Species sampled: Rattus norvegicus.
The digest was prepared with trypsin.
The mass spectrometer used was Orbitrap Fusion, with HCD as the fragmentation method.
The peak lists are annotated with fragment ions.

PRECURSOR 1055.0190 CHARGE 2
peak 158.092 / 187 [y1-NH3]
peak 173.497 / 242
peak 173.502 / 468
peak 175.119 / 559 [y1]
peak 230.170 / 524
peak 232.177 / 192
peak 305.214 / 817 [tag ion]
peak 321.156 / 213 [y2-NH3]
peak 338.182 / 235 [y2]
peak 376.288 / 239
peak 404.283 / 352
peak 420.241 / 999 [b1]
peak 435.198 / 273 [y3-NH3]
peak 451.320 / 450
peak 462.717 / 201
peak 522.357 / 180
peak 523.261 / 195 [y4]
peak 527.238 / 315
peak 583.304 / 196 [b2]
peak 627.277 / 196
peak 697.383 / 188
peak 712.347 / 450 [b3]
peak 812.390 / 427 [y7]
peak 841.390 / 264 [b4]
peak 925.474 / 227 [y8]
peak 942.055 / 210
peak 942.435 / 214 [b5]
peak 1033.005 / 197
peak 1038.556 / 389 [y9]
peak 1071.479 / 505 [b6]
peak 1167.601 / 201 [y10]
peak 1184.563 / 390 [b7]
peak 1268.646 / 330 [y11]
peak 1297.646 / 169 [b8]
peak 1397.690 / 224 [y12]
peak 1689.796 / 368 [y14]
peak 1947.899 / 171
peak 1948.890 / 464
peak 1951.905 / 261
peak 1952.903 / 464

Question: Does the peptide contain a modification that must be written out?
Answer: Yes: a TMTpro tag on the N-terminus.

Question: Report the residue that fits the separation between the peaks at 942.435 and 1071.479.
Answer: Measured gap 129.044 versus residue mass 129.043: a match to glutamate (E).

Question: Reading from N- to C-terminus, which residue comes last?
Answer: That is arginine (R).

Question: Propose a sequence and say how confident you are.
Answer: (tmtpro)-DYEETELISTTANYR - confident

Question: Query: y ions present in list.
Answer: y1, y2, y4, y7, y8, y9, y10, y11, y12 and y14.

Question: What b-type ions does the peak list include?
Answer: b1, b2, b3, b4, b5, b6, b7 and b8.

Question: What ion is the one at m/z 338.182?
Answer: At m/z 338.182: y2, corresponding to the last 2 residues (YR), charge 1+.

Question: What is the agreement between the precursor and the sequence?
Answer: The mass error is 0.0 ppm, as the calculated m/z is 1055.0190.